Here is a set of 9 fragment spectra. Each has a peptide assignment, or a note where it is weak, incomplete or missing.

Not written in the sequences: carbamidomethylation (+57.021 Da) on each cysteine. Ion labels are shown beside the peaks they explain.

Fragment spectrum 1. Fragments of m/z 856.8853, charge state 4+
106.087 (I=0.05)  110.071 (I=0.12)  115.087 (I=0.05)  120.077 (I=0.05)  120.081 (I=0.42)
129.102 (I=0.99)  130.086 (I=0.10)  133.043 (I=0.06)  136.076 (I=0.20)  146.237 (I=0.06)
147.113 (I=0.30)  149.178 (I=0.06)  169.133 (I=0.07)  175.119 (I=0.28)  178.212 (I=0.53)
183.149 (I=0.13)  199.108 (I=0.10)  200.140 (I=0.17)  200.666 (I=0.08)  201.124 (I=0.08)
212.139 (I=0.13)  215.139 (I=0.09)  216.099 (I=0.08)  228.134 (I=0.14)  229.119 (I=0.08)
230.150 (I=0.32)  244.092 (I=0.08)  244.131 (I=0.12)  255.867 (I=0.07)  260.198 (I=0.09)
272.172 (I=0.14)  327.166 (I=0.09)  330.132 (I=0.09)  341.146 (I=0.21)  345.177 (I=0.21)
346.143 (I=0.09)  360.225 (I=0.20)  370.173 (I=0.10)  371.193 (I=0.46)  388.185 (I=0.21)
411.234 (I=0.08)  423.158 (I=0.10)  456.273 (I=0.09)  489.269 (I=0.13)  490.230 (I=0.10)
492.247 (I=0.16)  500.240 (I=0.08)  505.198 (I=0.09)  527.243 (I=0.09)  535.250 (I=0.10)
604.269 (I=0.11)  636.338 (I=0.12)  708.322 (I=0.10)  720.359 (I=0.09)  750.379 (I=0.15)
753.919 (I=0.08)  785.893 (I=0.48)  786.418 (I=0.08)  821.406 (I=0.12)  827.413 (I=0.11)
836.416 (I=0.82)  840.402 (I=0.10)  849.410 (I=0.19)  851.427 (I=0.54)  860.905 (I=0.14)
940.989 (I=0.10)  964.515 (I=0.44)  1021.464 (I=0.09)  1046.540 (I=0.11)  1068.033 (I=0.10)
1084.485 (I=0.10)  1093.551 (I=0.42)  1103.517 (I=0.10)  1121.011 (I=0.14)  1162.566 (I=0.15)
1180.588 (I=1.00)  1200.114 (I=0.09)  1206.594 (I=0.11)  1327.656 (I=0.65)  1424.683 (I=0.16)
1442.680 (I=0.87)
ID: unknown

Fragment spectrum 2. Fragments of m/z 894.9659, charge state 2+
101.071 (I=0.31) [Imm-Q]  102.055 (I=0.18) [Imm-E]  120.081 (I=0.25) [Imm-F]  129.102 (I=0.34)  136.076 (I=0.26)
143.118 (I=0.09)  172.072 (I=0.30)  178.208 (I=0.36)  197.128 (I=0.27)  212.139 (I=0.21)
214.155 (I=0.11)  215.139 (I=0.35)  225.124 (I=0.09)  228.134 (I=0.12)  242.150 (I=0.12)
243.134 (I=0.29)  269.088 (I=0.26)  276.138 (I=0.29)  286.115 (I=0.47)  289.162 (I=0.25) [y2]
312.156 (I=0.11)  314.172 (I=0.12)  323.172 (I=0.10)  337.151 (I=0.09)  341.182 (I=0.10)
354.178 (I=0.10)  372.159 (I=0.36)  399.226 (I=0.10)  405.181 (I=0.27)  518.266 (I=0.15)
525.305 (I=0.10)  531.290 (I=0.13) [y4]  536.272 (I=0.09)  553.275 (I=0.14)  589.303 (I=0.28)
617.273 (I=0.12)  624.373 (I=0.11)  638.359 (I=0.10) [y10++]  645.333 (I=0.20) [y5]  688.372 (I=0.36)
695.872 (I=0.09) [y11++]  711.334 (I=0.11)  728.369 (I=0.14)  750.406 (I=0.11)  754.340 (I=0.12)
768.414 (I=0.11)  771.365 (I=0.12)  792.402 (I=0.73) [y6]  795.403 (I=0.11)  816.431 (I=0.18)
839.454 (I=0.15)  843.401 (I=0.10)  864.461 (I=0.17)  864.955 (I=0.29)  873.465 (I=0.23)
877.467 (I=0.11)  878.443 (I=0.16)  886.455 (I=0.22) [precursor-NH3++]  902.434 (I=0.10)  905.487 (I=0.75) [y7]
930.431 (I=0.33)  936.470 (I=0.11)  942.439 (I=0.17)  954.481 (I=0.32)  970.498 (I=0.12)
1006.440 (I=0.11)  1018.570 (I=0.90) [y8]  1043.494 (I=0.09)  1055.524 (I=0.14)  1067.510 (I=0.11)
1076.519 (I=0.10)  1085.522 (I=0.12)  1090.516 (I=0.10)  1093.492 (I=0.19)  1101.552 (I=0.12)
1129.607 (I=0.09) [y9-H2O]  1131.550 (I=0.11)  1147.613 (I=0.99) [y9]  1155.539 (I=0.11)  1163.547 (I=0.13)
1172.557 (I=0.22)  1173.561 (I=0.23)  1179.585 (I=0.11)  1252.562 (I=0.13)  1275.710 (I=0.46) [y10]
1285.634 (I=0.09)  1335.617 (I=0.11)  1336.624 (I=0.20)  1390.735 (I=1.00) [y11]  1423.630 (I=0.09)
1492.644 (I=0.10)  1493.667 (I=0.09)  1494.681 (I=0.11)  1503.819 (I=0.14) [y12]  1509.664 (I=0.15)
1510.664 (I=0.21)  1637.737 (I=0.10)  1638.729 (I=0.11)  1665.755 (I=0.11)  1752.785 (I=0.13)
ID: [Acetyl]-QN[Deamidated]IDKEIIFNLENR (prob. 65%); [Acetyl]-Q[Deamidated]NIDKEIIFNLENR (prob. 30%)
These differ only in where the modification sits.

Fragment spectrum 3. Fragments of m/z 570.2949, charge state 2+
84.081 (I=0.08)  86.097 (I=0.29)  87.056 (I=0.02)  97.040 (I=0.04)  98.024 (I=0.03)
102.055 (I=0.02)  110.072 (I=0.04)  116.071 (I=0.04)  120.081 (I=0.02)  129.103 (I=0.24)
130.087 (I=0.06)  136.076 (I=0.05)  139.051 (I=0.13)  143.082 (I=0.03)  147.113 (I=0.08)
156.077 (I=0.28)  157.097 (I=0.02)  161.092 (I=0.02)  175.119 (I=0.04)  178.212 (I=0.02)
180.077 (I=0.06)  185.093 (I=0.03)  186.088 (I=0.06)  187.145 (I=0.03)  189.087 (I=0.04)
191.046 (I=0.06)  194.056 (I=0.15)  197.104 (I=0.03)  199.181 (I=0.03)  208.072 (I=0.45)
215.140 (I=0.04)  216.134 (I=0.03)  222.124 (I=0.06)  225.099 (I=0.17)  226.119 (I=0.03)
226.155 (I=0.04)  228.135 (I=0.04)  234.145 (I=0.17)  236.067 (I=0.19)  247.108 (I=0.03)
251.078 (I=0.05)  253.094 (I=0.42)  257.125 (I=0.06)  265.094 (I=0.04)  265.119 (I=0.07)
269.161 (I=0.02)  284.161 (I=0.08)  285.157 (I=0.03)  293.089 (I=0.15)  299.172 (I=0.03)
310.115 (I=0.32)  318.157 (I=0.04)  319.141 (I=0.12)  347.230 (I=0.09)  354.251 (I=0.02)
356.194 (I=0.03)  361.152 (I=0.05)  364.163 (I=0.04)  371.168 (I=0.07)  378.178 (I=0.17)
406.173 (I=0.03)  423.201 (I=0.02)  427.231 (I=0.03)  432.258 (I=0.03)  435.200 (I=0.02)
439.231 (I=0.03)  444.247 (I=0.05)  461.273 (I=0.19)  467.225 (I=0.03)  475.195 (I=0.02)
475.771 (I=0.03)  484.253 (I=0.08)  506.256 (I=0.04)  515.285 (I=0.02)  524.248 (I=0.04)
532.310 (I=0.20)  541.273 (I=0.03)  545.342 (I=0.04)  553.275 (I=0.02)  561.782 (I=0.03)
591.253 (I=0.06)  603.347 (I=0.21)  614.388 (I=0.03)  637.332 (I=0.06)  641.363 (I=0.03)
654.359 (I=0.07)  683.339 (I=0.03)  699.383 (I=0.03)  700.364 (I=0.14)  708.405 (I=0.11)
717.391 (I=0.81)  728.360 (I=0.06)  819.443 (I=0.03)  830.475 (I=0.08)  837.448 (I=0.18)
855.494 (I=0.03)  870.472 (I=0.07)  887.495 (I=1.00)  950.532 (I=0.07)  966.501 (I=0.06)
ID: not identified

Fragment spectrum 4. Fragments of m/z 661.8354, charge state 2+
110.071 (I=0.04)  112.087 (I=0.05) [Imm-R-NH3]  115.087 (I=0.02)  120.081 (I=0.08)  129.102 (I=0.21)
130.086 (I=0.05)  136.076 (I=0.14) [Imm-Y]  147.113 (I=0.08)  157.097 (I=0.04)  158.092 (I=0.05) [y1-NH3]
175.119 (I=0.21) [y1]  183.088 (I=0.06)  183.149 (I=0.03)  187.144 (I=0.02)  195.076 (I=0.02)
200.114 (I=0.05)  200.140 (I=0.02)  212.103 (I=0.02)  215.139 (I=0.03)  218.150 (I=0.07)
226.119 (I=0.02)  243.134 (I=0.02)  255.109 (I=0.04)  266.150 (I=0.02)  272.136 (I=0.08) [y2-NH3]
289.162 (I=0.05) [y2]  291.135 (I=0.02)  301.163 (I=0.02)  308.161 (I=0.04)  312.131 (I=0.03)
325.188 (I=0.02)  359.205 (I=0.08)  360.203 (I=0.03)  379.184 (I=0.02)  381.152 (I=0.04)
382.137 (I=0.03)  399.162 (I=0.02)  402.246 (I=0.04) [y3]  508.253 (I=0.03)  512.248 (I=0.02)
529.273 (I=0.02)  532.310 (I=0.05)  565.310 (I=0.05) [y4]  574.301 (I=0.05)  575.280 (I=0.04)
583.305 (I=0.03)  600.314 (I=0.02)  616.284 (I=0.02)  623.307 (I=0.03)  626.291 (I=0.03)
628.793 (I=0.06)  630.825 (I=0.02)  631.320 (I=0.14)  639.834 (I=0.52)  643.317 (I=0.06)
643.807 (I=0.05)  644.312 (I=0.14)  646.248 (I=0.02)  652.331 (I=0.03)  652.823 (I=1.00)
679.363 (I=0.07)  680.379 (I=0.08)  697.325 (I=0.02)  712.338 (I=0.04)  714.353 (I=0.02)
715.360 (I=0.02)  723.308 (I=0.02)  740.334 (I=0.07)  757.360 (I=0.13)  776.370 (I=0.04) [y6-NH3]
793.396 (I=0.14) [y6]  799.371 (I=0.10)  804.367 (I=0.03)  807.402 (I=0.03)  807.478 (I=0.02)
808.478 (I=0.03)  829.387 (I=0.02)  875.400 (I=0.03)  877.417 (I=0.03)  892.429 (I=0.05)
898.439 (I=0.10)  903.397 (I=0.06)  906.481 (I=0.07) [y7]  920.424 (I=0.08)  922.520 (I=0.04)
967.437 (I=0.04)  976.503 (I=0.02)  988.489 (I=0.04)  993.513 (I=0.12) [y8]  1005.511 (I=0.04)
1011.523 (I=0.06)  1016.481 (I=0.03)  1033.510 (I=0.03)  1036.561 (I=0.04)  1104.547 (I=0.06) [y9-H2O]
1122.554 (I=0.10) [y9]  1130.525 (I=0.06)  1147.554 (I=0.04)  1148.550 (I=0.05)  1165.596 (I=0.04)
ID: [Acetyl]-RESLNNYINR selected as M+2 (prob. 85%)
Share of listed intensity explained: 18%; Backbone bonds with an ion: 8 of 9

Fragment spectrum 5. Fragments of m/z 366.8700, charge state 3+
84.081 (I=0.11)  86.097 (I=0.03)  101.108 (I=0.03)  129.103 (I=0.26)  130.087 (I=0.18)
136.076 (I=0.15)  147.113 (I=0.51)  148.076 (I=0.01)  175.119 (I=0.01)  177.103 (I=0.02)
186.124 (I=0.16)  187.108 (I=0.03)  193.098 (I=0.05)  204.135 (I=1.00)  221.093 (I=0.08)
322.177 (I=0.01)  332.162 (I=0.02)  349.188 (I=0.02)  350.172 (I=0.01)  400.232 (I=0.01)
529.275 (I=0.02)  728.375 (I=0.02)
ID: unidentified

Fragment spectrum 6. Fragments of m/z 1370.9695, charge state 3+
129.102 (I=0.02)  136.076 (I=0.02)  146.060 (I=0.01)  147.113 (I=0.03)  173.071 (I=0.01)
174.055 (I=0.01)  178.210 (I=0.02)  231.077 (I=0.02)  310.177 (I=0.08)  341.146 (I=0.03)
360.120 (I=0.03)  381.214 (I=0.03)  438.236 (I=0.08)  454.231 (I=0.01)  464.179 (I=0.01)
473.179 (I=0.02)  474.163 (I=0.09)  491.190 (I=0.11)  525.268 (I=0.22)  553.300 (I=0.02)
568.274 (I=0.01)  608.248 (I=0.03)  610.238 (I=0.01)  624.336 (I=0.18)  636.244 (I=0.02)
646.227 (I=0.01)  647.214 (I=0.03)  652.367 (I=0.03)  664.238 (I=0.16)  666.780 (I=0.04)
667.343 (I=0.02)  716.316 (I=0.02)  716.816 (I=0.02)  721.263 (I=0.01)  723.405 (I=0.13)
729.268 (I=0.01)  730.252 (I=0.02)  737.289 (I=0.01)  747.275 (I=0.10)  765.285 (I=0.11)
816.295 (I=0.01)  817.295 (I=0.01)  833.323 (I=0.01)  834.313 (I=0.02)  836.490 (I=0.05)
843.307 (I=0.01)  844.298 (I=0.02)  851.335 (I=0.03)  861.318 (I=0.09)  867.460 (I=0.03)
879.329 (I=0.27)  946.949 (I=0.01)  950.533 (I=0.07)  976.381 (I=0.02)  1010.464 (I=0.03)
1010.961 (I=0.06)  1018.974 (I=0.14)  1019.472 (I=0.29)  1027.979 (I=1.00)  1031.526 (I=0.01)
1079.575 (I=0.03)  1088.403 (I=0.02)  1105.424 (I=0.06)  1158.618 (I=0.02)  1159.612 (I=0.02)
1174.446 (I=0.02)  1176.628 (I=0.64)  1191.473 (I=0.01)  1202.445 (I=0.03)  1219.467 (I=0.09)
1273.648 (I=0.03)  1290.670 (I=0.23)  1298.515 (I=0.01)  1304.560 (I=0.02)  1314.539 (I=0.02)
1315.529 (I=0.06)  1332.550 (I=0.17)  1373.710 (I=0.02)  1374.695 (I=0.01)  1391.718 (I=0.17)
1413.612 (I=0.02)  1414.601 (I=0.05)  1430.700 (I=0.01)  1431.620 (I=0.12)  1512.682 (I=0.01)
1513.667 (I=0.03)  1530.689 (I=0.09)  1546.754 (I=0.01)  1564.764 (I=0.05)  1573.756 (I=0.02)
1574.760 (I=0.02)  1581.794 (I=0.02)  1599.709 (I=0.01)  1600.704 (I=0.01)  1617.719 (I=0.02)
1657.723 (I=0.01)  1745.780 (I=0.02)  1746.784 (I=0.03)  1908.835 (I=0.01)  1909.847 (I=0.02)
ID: unassigned

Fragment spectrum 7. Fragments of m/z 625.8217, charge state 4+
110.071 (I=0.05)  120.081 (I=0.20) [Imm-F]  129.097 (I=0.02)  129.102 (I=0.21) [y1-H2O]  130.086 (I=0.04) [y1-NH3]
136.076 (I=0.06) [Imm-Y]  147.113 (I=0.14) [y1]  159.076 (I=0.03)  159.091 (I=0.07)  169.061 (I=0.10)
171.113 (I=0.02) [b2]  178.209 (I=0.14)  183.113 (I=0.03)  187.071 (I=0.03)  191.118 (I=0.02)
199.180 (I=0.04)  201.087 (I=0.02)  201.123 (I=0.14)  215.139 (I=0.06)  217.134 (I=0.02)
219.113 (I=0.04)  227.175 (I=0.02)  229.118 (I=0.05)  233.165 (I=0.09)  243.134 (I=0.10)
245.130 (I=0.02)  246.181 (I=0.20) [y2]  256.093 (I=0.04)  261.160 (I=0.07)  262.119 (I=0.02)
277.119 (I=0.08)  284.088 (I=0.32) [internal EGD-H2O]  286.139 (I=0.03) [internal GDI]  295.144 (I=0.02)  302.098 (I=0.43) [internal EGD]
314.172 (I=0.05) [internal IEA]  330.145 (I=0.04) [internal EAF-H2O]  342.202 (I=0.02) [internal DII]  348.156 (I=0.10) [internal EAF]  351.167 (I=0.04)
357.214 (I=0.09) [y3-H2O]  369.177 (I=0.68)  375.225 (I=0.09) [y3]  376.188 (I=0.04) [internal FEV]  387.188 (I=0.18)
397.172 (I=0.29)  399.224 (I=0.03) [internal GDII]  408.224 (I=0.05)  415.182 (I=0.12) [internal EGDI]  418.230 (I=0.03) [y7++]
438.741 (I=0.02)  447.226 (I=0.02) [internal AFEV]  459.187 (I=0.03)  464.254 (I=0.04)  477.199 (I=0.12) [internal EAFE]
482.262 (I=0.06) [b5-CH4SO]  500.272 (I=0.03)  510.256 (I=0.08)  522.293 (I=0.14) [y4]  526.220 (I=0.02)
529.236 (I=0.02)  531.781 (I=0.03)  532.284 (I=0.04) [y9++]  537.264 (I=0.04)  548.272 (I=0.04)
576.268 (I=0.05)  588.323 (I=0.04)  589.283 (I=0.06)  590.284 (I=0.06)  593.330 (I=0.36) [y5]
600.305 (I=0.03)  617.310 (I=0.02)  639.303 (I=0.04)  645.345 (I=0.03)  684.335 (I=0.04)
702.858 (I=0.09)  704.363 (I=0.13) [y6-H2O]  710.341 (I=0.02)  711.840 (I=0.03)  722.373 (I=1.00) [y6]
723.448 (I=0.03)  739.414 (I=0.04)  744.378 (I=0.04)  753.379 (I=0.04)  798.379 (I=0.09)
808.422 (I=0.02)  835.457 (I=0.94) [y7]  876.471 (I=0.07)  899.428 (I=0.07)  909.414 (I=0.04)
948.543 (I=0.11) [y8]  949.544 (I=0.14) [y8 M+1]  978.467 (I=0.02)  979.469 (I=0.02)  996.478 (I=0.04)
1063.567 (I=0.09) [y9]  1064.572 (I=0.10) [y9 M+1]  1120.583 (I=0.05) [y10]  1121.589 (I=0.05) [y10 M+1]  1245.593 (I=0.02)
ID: GIM[Oxidation]IDNYANIKEGDIIEAFEVK selected as M+2 (prob. 95%)
Share of listed intensity explained: 59%; Backbone bonds with an ion: 11 of 21

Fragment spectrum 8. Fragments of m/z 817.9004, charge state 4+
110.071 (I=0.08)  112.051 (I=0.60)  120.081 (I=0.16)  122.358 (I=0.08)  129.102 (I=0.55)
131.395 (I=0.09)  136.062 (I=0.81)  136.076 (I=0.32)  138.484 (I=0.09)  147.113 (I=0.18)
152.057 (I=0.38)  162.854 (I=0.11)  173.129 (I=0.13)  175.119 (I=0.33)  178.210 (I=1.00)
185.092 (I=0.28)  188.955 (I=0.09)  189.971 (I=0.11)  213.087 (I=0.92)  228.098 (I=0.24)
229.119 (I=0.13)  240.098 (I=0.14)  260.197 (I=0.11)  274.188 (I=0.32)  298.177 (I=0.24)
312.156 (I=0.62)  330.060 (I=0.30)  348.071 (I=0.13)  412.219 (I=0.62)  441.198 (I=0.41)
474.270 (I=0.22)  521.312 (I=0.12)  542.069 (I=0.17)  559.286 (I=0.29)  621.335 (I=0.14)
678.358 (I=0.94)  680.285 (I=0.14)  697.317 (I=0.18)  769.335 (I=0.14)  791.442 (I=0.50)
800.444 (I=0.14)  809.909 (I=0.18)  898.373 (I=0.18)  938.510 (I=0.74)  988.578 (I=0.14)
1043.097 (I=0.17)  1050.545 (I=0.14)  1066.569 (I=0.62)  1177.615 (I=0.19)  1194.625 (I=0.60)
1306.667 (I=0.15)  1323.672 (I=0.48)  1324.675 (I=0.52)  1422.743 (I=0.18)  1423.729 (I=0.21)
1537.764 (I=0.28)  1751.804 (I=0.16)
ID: no confident match

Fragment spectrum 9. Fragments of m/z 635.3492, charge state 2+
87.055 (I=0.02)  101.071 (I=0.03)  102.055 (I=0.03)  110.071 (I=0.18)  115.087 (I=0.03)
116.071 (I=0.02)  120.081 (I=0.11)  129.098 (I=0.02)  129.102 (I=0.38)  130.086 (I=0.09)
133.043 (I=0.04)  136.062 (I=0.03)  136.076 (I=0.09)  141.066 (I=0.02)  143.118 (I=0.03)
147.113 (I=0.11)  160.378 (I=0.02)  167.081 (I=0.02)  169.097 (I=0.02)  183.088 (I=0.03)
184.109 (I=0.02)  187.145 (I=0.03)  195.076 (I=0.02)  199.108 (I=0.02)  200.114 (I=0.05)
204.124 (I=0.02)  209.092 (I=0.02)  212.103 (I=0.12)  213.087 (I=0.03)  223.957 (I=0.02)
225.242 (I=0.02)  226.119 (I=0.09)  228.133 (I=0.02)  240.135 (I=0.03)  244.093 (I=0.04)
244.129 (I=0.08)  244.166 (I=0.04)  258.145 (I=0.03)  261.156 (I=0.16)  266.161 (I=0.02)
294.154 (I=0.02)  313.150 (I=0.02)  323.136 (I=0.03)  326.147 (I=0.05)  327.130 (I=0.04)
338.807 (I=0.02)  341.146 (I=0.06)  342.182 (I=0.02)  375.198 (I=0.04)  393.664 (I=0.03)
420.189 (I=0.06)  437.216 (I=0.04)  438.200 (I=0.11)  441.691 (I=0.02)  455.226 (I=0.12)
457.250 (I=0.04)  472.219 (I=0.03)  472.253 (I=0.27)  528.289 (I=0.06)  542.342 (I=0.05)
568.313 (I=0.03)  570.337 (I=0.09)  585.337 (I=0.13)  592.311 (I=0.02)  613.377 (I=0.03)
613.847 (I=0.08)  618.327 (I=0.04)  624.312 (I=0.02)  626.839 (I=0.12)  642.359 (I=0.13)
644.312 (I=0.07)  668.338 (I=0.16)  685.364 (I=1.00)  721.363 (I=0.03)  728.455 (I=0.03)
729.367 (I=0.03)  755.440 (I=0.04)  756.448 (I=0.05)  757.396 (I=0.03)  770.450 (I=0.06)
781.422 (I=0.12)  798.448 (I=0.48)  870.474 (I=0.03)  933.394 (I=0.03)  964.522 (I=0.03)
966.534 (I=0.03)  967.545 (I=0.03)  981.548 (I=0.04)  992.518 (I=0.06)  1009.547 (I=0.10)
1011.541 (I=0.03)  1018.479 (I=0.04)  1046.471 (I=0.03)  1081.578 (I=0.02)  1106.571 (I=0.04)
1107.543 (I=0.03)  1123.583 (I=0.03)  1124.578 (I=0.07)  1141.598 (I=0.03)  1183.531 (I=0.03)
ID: unidentified

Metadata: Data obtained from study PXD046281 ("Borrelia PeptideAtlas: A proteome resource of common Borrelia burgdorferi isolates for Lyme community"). Sample: Borreliella burgdorferi.